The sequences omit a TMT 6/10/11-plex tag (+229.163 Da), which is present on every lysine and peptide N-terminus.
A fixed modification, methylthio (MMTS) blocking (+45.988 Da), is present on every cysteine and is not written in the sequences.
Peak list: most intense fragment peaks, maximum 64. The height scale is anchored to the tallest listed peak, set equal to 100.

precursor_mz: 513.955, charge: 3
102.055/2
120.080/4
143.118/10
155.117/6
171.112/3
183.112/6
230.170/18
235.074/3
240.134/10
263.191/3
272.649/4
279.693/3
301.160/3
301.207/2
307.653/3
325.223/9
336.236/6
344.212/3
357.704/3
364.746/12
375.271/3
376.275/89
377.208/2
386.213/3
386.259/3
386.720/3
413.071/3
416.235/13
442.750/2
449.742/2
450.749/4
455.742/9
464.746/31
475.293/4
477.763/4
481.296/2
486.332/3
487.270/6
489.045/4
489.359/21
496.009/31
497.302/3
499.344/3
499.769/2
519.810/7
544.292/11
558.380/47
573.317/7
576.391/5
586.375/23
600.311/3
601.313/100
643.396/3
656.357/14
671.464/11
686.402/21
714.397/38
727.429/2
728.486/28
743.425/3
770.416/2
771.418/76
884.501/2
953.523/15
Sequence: ADAGGLGIS(ph)IK [99%]
Modified residues: phosphorylation on S9; Theoretical neutral mass: 1538.8475 Da; Matched intensity: 72%; Backbone bonds with an ion: 10 of 10; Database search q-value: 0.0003; Species: Mus musculus; Measured neutral mass: 1538.843 Da; Residues whose order the peaks leave open: none
Assignments: 143.118 [internal GL-CO] | 171.112 [internal GL] | 230.170 [whole tag] | 279.693 [y3-H3PO4 2+] | 301.207 [b1] | 336.236 [y4-H3PO4 2+] | 364.746 [y5-H3PO4 2+] | 376.275 [y1] | 416.235 [b2] | 481.296 [prec-H3PO4 3+] | 487.270 [b3] | 489.359 [y2] | 544.292 [b4] | 558.380 [y3-H3PO4] | 573.317 [a5] | 601.313 [b5] | 656.357 [y3] | 671.464 [y4-H3PO4] | 686.402 [a6] | 714.397 [b6] | 728.486 [y5-H3PO4] | 743.425 [a7] | 771.418 [b7] | 884.501 [b8] | 953.523 [b9-H3PO4]

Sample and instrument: Sample origin: Mus musculus. Conditions of this sample: strain: C57BL/6J; material: quadriceps muscle; extract: TiO2 phosphopeptide enrichment (acetyl-lysine flow-through); sex: female; mixed groups: young, aged, aged + Corylin, pooled reference. Proteolytic enzyme: trypsin. Mass spectrometer used: Orbitrap Fusion Lumos.